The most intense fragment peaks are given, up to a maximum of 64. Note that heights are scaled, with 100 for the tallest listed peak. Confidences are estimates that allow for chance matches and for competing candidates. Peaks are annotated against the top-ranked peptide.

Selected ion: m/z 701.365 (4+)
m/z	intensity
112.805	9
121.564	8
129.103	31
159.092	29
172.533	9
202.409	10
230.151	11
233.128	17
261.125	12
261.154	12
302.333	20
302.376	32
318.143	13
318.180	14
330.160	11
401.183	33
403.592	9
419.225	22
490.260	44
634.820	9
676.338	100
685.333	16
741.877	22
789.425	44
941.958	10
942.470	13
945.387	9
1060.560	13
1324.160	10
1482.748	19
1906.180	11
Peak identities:
y2+ +NK 261.154
y3+ +G 318.180
y4+ +T 419.225
y5+ +A 490.260
y6+ +W 676.338
y7+ +I 789.425
y10+ +GTL 1060.560
b2+ +TK 230.151
b11++ 634.820
b12++ +T 685.333
b13+ +I 1482.748
b13++ 741.877
y1-H2O+ 129.103
y6-NH3++ 330.160
b17-H2O++ 941.958
b17-NH3++ 942.470
internal PY-CO 233.128
internal PY 261.125
internal PYG 318.143
Imm-W 159.092
Ranked matches:
- TKHEDGKITEETIPYGTLIWATGNK	90%
Calculated mass: 2801.4236 Da
Bond coverage: 11 of 24
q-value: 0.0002
Precursor neutral mass: 2801.431 Da

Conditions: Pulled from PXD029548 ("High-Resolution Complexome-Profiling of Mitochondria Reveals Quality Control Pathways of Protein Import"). The specimen is from Saccharomyces cerevisiae. Complexome profiling of yeast mitochondria: digitonin-solubilised mitochondrial protein assemblies were separated by blue native gel electrophoresis, the gel lane was cryo-sliced into 0.3 mm slices and each slice was analysed by quantitative LC-MS to build abundance-mass profiles for the mitochondrial proteome. The profiles were used to find assemblies and quality-control factors at the protein import gate. Experimental condition: material: isolated mitochondria; extract: digitonin-solubilised protein complexes, blue native gel slice; fraction: gel slice 113. The proteins were cleaved with trypsin. The instrument in this experiment was Orbitrap Exploris 480.